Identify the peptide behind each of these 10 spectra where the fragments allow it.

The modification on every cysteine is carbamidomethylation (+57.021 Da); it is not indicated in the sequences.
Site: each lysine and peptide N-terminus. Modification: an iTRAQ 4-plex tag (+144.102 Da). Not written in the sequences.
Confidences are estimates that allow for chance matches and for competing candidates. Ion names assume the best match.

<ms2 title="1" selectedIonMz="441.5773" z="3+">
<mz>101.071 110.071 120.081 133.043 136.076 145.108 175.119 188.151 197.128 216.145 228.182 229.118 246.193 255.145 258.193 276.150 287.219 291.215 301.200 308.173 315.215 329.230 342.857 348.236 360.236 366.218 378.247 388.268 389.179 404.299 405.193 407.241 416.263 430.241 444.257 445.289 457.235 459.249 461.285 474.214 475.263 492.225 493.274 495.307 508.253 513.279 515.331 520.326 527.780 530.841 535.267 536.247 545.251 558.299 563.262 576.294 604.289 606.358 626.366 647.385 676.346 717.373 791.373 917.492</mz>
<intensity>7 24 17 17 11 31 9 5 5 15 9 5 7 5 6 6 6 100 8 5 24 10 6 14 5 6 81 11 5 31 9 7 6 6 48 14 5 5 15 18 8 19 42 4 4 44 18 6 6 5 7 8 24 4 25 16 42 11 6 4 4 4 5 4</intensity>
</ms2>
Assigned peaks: 291.215 y1+ +K | 404.299 y2+ +L | 647.385 y4+ +DQ | 276.150 b1+ +M | 405.193 b2+ +E | 492.225 b3+ +S | 563.262 b4+ +A | 676.346 b5+ +L | 791.373 b6+ +D | 515.331 y3-NH3+ | 474.214 b3-H2O+ | 545.251 b4-H2O+ | 535.267 a4+ | 101.071 imm. Q | 145.108 tag ion
Call: MESALDQLK
Probability correct: 0.98
Share of listed intensity explained: 33% | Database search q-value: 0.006

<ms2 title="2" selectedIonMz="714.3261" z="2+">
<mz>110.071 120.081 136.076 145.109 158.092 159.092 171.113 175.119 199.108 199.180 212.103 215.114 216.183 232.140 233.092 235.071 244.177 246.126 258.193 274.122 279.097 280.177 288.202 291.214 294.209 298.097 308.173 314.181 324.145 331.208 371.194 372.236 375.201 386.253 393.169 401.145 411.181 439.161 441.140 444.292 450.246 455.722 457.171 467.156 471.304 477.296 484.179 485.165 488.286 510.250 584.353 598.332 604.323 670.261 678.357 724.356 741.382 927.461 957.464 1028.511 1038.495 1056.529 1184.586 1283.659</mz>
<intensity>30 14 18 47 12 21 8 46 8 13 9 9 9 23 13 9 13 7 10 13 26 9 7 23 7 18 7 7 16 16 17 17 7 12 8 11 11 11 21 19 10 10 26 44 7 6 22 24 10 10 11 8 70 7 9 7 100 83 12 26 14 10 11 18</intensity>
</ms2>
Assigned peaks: none
Call: unidentified

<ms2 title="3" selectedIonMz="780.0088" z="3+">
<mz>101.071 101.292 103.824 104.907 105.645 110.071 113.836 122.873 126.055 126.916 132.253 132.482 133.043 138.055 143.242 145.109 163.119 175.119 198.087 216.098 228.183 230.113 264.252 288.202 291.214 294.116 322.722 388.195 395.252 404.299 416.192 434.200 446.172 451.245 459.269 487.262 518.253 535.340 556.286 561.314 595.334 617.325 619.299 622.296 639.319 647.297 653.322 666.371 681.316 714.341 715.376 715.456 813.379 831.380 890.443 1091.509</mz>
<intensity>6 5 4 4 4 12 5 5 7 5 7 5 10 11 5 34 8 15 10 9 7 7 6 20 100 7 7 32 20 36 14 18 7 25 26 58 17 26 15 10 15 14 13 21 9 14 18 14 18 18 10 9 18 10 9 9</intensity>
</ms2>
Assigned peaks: none
Call: no confident match

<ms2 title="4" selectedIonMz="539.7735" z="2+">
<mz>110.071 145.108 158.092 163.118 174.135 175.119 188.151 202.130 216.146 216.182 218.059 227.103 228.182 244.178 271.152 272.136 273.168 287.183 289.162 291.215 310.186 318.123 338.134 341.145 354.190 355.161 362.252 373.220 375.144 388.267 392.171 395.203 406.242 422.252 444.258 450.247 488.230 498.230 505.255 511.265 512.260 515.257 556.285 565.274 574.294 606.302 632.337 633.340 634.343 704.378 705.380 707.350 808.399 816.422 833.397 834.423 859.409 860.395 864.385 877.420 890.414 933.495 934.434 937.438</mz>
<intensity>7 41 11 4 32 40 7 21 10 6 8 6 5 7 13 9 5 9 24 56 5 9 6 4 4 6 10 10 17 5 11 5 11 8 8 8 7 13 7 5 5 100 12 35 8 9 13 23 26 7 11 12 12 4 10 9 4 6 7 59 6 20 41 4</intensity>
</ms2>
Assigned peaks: none
Call: no reliable match

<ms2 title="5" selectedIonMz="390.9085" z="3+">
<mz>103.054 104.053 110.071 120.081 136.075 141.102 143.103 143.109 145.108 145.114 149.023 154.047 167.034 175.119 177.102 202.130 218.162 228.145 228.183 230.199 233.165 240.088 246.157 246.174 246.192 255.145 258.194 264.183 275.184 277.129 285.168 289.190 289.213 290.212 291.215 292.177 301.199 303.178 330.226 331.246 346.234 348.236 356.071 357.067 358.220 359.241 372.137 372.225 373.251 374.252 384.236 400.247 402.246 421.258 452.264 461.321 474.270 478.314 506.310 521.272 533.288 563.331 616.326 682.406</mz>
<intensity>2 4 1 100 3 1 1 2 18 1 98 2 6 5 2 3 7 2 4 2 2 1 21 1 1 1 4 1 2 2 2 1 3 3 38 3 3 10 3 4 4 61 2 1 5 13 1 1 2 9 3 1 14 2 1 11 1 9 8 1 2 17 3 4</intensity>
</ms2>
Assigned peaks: 291.215 y1+ +K | 348.236 y2+ +G | 461.321 y3+ +L | 246.157 b1+ +T | 359.241 b2+ +L | 506.310 b3+ +F | 563.331 b4+ +G | 330.226 y2-H2O+ | 218.162 a1+ | 331.246 a2+ | 478.314 a3+ | 120.081 imm. F | 145.108 tag ion
Call: TLFGFLGK
Probability correct: 0.95
Share of listed intensity explained: 57% | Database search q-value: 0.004

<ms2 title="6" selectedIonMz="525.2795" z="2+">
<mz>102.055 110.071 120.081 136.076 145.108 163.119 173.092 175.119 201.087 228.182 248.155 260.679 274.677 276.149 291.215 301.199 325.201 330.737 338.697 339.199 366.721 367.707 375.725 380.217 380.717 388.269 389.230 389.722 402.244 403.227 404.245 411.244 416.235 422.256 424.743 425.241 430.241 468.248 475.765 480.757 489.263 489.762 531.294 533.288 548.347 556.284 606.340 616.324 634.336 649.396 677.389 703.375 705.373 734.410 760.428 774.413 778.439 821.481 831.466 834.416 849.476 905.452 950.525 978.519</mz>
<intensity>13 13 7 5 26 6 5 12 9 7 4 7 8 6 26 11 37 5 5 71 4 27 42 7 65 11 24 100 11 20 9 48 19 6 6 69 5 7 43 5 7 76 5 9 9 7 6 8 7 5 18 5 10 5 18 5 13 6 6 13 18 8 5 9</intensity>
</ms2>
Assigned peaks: 291.215 y1+ +K | 388.269 y2+ +P | 703.375 y5+ +EAD | 774.413 y6+ +A | 276.149 b1+ +M | 248.155 a1+ | 102.055 imm. E | 145.108 tag ion
Call: MAEADPK
Probability correct: 0.40
Other contenders: MAAAGSLER - 0.15

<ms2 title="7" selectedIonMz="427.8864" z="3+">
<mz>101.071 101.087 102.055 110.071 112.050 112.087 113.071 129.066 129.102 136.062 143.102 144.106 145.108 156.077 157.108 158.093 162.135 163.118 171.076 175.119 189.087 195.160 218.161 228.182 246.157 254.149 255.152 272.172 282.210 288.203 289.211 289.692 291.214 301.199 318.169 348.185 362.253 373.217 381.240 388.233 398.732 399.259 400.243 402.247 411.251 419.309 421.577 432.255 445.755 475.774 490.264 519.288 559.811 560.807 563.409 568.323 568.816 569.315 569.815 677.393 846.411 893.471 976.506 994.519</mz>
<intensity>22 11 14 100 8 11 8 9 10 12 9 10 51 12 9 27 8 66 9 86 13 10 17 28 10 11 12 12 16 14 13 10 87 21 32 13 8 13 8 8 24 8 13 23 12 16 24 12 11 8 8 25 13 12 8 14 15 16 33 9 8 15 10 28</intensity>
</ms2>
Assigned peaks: none
Call: unidentified

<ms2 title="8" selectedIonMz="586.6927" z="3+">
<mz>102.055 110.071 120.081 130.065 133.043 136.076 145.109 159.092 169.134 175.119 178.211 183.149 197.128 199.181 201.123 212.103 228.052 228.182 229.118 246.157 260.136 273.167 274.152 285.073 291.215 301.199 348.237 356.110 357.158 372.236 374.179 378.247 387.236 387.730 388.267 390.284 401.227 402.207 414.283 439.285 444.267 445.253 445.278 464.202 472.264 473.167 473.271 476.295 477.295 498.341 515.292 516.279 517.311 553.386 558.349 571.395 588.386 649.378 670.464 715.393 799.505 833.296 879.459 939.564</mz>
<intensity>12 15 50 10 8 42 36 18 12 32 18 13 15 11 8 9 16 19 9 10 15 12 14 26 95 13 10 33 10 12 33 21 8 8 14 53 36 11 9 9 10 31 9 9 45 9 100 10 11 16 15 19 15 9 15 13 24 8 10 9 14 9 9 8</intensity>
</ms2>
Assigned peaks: 291.215 y1+ +K | 378.247 y2+ +S | 588.386 y4+ +PI | 571.395 b4+ | 670.464 b5+ +V | 799.505 b6+ +E | 553.386 b4-H2O+ | 939.564 b8-H2O+ | 102.055 imm. E | 145.109 tag ion
Call: VLTIVEASVNPISK
Probability correct: 0.80

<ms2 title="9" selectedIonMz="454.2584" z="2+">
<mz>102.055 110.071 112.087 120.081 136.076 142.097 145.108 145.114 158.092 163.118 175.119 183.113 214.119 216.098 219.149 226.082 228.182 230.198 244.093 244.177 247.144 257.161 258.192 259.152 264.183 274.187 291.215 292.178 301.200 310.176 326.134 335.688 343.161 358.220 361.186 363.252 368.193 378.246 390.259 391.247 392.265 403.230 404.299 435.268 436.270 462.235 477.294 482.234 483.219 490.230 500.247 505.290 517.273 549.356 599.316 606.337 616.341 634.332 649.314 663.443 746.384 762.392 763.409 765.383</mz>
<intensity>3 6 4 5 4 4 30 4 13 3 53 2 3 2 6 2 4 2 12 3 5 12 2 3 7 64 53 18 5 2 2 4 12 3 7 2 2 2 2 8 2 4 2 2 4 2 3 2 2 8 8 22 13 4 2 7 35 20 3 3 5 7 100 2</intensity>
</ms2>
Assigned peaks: 175.119 y1+ +R | 274.187 y2+ +V | 517.273 y5+ +AGD | 616.341 y6+ +V | 292.178 b1+ +F | 391.247 b2+ +V | 634.332 b5+ +AGD | 158.092 y1-NH3+ | 257.161 y2-NH3+ | 500.247 y5-NH3+ | 599.316 y6-NH3+ | 264.183 a1+ | 363.252 a2+ | 606.337 a5+ | 244.093 internal AGD | 343.161 internal VAGD | 112.087 imm. R-NH3 | 120.081 imm. F | 145.108 tag ion
Call: FVAGDVR
Probability correct: 0.30

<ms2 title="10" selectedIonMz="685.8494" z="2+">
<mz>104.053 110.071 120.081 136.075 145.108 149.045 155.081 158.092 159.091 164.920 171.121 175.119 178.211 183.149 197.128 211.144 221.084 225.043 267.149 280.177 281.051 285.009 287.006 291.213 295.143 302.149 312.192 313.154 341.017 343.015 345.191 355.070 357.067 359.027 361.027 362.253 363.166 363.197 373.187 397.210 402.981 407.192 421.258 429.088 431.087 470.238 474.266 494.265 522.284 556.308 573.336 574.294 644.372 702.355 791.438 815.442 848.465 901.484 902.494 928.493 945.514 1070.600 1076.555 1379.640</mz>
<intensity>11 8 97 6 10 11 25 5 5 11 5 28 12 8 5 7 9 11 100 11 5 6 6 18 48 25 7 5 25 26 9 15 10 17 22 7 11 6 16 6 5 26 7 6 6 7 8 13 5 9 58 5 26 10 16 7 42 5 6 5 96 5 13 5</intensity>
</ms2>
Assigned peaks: none
Call: no confident match

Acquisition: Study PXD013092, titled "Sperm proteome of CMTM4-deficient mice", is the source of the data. Biological source: Mus musculus. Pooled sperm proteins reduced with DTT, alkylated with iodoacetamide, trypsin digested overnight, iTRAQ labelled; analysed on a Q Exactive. The sample: material: sperm; itraq mix: Cmtm4 knockout and wild type. Proteolytic enzyme: trypsin. Spectra were acquired on Q Exactive.